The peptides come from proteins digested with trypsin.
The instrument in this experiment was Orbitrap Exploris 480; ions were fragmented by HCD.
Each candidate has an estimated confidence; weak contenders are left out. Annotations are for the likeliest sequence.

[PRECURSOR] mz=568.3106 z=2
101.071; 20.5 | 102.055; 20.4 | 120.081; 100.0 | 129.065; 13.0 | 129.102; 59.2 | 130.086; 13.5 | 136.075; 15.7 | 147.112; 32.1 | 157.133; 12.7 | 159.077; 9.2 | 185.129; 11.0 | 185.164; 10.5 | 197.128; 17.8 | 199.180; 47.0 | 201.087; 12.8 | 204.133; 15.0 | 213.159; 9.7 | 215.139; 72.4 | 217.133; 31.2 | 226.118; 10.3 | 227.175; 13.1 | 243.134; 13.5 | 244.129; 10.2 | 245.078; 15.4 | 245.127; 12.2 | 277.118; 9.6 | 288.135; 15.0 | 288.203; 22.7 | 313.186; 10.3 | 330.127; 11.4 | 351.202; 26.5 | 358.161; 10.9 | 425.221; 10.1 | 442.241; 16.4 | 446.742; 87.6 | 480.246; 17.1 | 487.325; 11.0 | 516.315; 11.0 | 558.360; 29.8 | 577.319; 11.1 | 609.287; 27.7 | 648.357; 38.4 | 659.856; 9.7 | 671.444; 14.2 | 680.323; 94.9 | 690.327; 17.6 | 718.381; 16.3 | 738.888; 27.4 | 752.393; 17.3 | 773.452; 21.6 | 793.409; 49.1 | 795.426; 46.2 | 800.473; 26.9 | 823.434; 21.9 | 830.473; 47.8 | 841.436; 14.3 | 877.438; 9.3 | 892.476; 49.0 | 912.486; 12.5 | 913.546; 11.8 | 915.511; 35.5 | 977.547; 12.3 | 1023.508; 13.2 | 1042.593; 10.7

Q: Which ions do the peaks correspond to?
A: 288.203 y2 +LR | 516.315 y4 +ID | 773.452 y7 +GTV | 830.473 y8 +G | 977.547 y9 +F | 159.077 b2 +AS | 288.135 b3-H2O | 120.081 immonium F

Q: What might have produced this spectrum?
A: ASFGGTVIDLR
P(correct): 90%
Could also be: EIPFATDTLK isolated at M+1 [5%]
The evidence is split between these peptides.
Probable second peptide in the scan: EDLLKGNAAIAEEFGK (3+, m/z 568.96): 147.112 y1 | 204.133 y2 | 245.078 b2 | 351.202 y3 | 358.161 b3 | 480.246 y4 | 609.287 y5 | 680.323 y6 | 793.409 y7